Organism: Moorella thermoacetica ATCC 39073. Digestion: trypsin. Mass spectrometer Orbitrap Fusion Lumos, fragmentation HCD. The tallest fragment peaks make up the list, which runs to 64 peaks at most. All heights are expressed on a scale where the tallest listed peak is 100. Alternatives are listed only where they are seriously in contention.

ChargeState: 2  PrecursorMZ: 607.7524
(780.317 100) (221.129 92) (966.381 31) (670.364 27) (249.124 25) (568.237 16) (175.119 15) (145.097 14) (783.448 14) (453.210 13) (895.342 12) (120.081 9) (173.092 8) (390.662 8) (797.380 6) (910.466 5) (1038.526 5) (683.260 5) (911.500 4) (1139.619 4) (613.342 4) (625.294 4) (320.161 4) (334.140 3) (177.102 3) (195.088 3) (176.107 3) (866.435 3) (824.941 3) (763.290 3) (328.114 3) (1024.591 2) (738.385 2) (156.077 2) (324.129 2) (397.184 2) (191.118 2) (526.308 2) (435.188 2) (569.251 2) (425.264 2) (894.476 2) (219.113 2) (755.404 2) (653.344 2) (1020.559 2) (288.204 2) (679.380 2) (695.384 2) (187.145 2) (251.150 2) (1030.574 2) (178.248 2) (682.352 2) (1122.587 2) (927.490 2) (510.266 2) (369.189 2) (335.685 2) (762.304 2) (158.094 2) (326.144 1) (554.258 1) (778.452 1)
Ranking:
1. TFADPDDYDR | 99%
Formula: C52H71N13O21; Calculated monoisotopic mass: 1213.4887 Da; Error: +1.2 ppm; Matched intensity: 68%; Cleavages seen: 7 of 9; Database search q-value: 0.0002; Residues whose order the peaks leave open: T1-F2, Y8-D9
Assigned peaks: 120.081: imm. F; 158.094: y1-NH3; 175.119: y1; 191.118: internal-FA-CO; 219.113: internal-FA; 221.129: a2; 249.124: b2; 320.161: b3; 328.114: internal-DPD; 334.140: internal-FAD; 390.662: y6++; 435.188: b4; 453.210: y3; 568.237: y4; 683.260: y5; 763.290: y6-NH3; 780.317: y6; 895.342: y7; 966.381: y8